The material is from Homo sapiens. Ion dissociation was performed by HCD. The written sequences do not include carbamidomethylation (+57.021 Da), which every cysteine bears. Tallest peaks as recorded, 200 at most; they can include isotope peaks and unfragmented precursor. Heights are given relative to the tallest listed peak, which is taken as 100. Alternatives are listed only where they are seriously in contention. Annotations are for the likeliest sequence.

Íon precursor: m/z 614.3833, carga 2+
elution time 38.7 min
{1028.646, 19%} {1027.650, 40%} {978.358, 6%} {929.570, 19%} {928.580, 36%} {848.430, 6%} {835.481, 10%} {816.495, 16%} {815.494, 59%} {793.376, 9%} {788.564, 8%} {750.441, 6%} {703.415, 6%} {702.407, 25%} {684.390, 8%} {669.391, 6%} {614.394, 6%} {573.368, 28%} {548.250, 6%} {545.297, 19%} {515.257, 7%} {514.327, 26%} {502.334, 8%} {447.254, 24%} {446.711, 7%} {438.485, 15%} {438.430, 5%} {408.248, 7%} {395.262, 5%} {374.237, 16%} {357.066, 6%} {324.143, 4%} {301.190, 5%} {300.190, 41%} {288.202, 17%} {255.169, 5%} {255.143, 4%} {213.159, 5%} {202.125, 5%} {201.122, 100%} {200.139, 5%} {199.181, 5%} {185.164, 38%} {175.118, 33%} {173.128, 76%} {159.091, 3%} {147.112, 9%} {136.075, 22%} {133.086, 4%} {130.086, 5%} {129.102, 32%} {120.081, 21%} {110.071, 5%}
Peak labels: y(1) +K at 147.112, y(3) +NL at 374.237, y(4) +K at 502.334, y(5) +A at 573.368, y(6) +E at 702.407, y(7) +L at 815.494, y(7) 2+ at 408.248, y(8) +I at 928.580, y(9) +V at 1027.650, y(9) 2+ at 514.327, b(2) +TV at 201.122, b(3) +V at 300.190, y(1)-H2O at 129.102, y(1)-NH3 at 130.086, b(4)-H2O at 395.262, a(2) at 173.128, int VI-CO at 185.164, int AK at 200.139, int VI at 213.159, b(2) isotope at 202.125, y(6) isotope at 703.415, y(7) isotope at 816.495, y(9) isotope at 1028.646
What it could be:
1) TVVILEAKNLK, 99%
Formula: C56H102N14O16 | Monoisotopic mass: 1226.7598 Da | Mass error: -6.3 ppm | Bond coverage: 8 of 10 | From protein: Synaptotagmin-1 (SYT1, P21579) | Protein's organism: Homo sapiens | Order not shown by the fragments: T1-V2, N9-L10